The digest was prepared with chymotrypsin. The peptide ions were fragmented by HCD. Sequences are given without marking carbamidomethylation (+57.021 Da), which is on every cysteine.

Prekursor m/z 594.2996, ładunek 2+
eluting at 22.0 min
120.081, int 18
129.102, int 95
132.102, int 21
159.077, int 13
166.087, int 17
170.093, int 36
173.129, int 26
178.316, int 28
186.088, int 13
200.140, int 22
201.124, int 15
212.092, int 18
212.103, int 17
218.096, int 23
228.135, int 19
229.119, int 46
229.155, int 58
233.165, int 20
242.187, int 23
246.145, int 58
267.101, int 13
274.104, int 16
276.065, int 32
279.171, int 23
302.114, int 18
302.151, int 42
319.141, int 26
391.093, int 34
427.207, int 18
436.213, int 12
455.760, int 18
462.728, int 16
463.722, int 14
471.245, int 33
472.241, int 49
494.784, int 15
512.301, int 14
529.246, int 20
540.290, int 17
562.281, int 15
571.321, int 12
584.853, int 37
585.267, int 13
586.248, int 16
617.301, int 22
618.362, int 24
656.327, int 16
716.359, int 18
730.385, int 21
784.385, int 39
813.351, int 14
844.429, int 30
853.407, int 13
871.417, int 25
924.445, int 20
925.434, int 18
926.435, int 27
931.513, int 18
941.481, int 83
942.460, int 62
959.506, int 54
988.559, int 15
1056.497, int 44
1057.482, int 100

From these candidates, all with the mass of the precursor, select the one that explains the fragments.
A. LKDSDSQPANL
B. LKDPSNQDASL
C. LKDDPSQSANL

The answer is LKDDPSQSANL, option C. b and y ions matched: 7 for A, 3 for B and 11 for C.

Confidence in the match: very strong
Matched peaks: y1 = 132.102, y2-H2O = 228.135, y2-NH3 = 229.119, b2 = 242.187, y2 = 246.145, b8-H2O²⁺ = 427.207, b8²⁺ = 436.213, b9-H2O²⁺ = 462.728, b4 = 472.241, y10-NH3²⁺ = 529.246, PSQSAN internal = 585.267, b6 = 656.327, y7 = 716.359, b7 = 784.385, b8-H2O = 853.407, b8 = 871.417, b9-H2O = 924.445, b9-NH3 = 925.434, b9 = 942.460, b10 = 1056.497, y10-NH3 = 1057.482